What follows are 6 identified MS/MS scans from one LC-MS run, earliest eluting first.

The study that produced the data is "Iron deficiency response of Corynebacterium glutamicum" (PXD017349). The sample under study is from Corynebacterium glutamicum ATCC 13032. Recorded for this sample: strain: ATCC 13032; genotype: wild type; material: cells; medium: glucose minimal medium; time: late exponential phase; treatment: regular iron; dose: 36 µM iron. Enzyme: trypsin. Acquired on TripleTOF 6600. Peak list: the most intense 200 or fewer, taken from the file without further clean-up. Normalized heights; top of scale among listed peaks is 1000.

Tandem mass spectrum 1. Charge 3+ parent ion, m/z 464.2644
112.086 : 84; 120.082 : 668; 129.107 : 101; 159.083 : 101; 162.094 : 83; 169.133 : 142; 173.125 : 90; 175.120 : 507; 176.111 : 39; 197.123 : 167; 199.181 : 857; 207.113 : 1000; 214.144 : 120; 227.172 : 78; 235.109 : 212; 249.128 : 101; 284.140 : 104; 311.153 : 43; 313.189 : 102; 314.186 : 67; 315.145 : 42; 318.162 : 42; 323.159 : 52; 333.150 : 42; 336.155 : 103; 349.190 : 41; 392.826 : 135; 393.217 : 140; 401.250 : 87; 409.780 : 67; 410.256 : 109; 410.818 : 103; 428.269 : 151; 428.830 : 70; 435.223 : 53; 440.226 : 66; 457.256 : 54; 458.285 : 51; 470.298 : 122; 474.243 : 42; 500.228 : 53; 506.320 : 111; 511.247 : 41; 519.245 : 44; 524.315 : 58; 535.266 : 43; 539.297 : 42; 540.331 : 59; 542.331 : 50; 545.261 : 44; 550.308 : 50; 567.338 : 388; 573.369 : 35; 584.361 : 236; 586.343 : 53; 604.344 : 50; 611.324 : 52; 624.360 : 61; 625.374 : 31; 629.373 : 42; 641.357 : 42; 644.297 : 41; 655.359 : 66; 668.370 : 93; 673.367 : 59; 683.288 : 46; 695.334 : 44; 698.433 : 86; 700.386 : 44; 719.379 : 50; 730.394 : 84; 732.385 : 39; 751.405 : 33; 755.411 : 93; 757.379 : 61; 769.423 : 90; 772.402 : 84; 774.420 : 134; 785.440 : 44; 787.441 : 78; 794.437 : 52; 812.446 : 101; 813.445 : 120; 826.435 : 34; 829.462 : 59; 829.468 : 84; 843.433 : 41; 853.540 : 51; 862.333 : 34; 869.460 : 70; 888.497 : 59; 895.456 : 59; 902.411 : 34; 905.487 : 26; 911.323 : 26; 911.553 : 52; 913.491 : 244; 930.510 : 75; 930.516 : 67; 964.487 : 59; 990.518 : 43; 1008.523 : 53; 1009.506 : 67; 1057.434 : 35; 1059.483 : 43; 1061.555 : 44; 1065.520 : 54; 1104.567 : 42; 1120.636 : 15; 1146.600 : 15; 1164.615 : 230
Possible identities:
1. LISFTGSTPVGRR: 99%
Interpreted peaks:
y1 175.120
y5 584.361
y8 829.462
y9 930.510
y10^2+ 539.297
y11 1164.615
b2 227.172
y5-NH3 567.338
y6-NH3 668.370
y7-NH3 755.411
y8-NH3 812.446
y9-NH3 913.491
y11-H2O 1146.600
a2 199.181
int SFT 336.155
R-NH3 immonium 112.086
F immonium 120.082

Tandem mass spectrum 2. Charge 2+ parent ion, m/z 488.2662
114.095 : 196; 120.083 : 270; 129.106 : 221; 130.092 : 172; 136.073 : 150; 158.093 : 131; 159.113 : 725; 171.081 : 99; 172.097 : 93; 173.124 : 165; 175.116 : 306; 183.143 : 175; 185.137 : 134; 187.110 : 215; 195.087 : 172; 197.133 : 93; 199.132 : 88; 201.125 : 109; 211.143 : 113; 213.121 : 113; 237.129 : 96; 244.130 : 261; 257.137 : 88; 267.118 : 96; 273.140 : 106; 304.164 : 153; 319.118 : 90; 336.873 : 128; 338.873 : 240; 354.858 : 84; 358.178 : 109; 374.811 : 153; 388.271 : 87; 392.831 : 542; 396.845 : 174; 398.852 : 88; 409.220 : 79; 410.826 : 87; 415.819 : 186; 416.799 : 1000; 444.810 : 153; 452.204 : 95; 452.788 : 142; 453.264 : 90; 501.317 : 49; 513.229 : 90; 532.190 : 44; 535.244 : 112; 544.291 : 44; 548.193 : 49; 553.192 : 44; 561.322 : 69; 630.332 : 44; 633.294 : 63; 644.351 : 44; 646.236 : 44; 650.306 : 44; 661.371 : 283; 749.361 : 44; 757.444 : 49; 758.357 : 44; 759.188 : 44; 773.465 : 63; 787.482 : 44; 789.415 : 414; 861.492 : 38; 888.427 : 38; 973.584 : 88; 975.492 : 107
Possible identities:
1. SVGAPLFER: 98%
Interpreted peaks:
y1 175.116
y2 304.164
y5 661.371
y7 789.415
b2 187.110
b3 244.130
y1-NH3 158.093
y5-NH3 644.351
a2 159.113
F immonium 120.083

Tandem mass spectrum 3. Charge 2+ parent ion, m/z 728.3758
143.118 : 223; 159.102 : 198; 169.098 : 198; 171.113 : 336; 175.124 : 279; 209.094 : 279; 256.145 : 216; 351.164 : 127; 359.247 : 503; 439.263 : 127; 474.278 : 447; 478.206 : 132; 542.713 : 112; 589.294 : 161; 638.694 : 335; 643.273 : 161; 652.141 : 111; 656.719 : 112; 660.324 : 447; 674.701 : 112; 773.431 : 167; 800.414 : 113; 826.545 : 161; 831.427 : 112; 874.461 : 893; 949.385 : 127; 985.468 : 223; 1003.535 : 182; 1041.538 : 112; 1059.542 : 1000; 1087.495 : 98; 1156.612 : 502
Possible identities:
1. VAEPGQTLADDIAR: 99%
Interpreted peaks:
y5 589.294
y6 660.324
y8 874.461
y10 1059.542
b2 171.113
y10-H2O 1041.538
a2 143.118

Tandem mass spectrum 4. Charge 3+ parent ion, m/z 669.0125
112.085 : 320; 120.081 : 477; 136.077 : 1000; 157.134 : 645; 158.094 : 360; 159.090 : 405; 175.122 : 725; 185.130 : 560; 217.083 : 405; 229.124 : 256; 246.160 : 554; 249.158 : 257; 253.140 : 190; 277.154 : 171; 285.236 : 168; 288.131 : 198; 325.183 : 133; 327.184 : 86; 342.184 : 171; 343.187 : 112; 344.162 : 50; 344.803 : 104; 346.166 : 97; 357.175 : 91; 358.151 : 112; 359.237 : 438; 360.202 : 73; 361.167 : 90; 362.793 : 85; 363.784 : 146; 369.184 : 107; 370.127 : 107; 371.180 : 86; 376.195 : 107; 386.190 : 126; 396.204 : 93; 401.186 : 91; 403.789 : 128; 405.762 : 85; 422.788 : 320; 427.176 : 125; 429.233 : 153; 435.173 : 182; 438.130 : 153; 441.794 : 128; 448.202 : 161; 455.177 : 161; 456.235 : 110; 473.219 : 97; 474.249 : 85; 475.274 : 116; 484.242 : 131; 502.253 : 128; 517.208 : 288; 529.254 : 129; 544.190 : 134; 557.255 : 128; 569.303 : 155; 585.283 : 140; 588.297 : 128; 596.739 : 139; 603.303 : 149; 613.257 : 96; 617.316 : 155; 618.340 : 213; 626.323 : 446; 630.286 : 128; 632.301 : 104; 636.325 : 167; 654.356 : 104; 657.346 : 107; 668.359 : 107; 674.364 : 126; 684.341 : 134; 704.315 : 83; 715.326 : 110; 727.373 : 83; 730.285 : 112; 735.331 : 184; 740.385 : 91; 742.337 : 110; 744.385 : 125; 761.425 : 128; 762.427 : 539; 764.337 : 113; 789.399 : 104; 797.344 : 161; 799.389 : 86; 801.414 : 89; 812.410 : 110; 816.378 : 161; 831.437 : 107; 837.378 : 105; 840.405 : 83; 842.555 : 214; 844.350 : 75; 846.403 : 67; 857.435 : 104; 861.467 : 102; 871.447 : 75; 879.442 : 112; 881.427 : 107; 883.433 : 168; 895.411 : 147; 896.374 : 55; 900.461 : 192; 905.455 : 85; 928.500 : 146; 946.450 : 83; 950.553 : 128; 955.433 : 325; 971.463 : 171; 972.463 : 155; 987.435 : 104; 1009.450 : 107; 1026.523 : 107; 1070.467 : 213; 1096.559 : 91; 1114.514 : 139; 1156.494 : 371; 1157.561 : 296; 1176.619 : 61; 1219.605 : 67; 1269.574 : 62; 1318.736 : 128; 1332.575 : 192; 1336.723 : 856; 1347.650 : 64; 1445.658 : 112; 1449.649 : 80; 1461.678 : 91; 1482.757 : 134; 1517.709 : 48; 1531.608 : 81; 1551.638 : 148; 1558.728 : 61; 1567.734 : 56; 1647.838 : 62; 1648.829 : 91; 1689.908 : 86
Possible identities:
1. AILFDDRWASAREDLAR: 90%
Interpreted peaks:
y1 175.122
y2 246.160
y3 359.237
y5 603.303
b2 185.130
b7 831.437
b10^2+ 588.297
y1-NH3 158.094
y4-NH3^2+ 229.124
y8-NH3 900.461
y11-NH3^2+ 657.346
b10-H2O 1157.561
b15-H2O^2+ 871.447
a2 157.134
int DRWA 529.254
F immonium 120.081
W immonium 159.090

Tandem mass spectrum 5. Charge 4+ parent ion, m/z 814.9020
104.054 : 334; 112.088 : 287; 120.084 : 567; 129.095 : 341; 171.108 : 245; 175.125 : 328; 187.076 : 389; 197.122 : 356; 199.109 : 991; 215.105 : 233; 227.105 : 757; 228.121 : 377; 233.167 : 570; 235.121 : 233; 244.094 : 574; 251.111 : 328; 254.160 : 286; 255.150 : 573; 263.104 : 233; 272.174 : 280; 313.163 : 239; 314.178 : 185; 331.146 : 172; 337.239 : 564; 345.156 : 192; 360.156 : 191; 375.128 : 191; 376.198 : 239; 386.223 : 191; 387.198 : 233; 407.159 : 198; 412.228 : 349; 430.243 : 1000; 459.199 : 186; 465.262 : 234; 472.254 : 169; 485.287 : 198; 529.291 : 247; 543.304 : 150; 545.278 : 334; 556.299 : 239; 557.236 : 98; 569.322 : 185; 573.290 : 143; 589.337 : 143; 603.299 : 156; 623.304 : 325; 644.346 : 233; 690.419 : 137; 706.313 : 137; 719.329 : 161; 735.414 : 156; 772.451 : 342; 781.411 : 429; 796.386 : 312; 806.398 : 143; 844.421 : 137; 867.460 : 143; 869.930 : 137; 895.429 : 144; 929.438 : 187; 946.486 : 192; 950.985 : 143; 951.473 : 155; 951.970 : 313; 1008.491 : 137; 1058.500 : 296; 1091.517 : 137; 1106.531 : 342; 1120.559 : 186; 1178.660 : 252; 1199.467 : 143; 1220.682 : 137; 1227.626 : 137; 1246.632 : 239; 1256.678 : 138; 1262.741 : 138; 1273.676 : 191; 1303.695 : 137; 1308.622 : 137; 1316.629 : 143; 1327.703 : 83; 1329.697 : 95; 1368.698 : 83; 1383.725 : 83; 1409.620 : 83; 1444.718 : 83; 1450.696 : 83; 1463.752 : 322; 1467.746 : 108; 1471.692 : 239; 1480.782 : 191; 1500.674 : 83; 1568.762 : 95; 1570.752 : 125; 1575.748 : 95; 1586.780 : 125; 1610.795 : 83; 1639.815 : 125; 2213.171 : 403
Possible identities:
1. IFDAGMAPELPVDYQEFAPRVEHVDGTPR: 90%
Interpreted peaks:
y2 272.174
y4 430.243
y5 545.278
y6 644.346
y7 781.411
y13 1480.782
y16^2+ 950.985
y17^2+ 1008.491
y19^2+ 1106.531
y21^2+ 1227.626
b7 706.313
y2-NH3 255.150
y4-H2O 412.228
y13-NH3 1463.752
y24-NH3^2+ 1368.698
a2 233.167
int DAG 244.094
int AGMA 331.146
int DYQ 407.159
M immonium 104.054
R-NH3 immonium 112.088
F immonium 120.084

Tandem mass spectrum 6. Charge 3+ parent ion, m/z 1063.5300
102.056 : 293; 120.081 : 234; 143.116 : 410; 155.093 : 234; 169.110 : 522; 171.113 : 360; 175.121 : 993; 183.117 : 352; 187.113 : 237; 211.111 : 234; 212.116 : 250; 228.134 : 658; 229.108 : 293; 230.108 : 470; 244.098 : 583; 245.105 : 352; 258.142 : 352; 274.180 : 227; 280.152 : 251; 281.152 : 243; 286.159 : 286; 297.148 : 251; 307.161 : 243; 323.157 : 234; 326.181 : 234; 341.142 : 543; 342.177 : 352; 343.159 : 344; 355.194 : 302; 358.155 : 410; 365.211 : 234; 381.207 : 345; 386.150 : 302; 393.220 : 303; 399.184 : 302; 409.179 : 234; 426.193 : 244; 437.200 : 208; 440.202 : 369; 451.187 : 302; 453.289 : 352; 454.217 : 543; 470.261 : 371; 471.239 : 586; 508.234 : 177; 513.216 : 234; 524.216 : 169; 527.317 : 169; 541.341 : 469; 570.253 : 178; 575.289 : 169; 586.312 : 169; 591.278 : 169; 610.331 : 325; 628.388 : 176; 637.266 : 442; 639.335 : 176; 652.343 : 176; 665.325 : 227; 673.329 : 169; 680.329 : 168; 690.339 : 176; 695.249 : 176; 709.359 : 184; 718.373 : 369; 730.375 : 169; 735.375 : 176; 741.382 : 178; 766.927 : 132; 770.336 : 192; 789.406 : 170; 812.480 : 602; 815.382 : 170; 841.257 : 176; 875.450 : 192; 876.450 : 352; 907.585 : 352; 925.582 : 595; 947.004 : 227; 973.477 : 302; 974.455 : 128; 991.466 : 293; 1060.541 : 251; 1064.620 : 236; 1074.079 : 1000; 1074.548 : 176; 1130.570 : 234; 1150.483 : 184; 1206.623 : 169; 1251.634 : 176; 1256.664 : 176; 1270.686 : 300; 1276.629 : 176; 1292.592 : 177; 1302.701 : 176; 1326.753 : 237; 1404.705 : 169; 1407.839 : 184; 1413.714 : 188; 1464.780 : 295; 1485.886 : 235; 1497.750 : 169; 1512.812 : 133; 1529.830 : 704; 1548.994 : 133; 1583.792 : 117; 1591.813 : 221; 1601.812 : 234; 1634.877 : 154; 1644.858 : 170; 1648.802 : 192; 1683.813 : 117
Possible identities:
1. LNNEVETQDGPVTFDGEFDRIALGTPVVR: 90%
Interpreted peaks:
y1 175.121
y6 628.388
y9 925.582
y10^2+ 541.341
y14 1529.830
y15 1644.858
y17^2+ 947.004
b2 228.134
b3 342.177
y4-NH3 453.289
y9-H2O 907.585
y12-NH3 1326.753
y14-NH3 1512.812
b2-NH3 211.111
E immonium 102.056
F immonium 120.081